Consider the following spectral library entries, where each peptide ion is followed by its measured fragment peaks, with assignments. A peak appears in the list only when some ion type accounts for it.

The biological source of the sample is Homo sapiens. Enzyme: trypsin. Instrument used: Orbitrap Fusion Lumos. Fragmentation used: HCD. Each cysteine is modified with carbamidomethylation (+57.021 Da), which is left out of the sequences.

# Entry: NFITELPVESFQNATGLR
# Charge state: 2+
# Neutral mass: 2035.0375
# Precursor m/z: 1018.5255
mz           Rel. Int.    Ion
1661.850     12           y_15
1560.802     6            y_14
1431.759     13           y_13
1318.675     100          y_12
1301.653     4            y_12-NH3
1300.662     3            y_12-H2O
1221.620     3            y_11
1122.553     8            y_10
993.511      10           y_9
906.478      3            y_8
759.414      2            y_7
718.376      2            b_6
701.355      1            b_6-NH3
700.368      1            b_6-H2O
631.353      3            y_6
605.293      6            b_5
588.271      2            b_5-NH3
587.282      7            b_5-H2O
577.298      2            a_5
560.270      2            int. PVESF
517.310      2            y_5
492.209      2            int. ESFQ
476.251      4            b_4
459.221      2            b_4-NH3
458.241      6            b_4-H2O
457.264      2            int. ITEL
446.271      2            y_4
375.203      18           b_3
358.175      2            b_3-NH3
357.194      1            b_3-H2O
345.224      2            y_3
344.180      4            int. ITE
326.171      5            int. PVE
288.203      2            y_2
262.119      16           b_2
234.124      16           a_2
231.098      3            int. TE
230.114      2            int. ATG
215.139      2            int. IT
197.129      3            int. PV
175.119      3            y_1
120.081      3            immonium F
Probability: 0.99

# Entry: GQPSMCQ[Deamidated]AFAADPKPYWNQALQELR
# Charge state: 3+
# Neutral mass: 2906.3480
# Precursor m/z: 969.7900
mz           Rel. Int.    Ion
1642.871     65           y_13
1417.724     100          y_11
1400.697     5            y_11-NH3
1362.142     24           y_23++ isotope
1361.643     13           y_23++
1320.671     9            y_10
1313.124     6            y_22++
1269.600     5            y_21++
1204.077     9            y_20++
1157.608     25           y_9
1059.545     13           y_18++
1024.026     11           y_17++
971.528      25           y_8
950.992      9            y_16++ isotope
950.496      5            y_16++
857.488      12           y_7
821.940      80           y_13++
773.415      14           y_12++
729.427      15           y_6
709.366      55           y_11++
676.243      24           int. PSMCQ[Deamidated]A
658.389      11           y_5
605.206      17           int. PSMCQ[Deamidated]
545.305      11           y_4
508.188      7            int. CQ[Deamidated]AF
476.164      10           int. PSMC
361.118      18           int. CQ[Deamidated]A
341.182      7            int. DPK
316.133      6            int. PSM
298.122      11           int. PSM-H2O
292.078      6            int. MC
290.081      8            int. CQ[Deamidated]
288.203      15           y_2
261.124      7            int. PY
233.128      7            int. PY-CO
226.155      51           int. PK
186.087      33           b_2
185.092      18           int. PS
175.119      13           y_1
169.061      33           b_2-NH3
167.082      9            int. PS-H2O
159.092      5            immonium W
157.097      9            int. PS-CO
120.081      7            immonium F
Probability: 0.99

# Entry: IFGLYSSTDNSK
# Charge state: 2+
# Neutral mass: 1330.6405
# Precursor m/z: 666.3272
mz           Rel. Int.    Ion
1218.563     21           y_11
1071.497     94           y_10
1014.472     14           y_9
901.391      100          y_8
883.380      10           y_8-H2O
738.328      71           y_7
651.294      25           y_6
564.263      15           y_5
463.216      12           y_4
348.188      19           y_3
318.181      95           b_3
261.160      39           b_2
233.165      89           a_2
205.098      10           int. FG
147.113      20           y_1
136.076      49           immonium Y
130.086      11           y_1-NH3
129.102      26           y_1-H2O
120.081      81           immonium F
Probability: 0.99